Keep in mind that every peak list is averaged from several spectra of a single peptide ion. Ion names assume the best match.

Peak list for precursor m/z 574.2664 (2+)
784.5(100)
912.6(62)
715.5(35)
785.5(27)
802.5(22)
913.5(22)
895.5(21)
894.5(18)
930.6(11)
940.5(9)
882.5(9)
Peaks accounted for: 715.5 [y6] | 784.5 [y7-H3PO4] | 785.5 [y7-H3PO4 iso1] | 882.5 [y7] | 912.6 [y8-H3PO4] | 913.5 [y8-H3PO4 iso1]
Possible identities:
  HQS(ph)IDAQLR: 90%
Monoisotopic mass: 1146.5183 Da; Intensity explained: 76%

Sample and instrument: Sampled organism(s): Zea mays. Fragmented by HCD. Fragment tolerance: 0.5 m/z.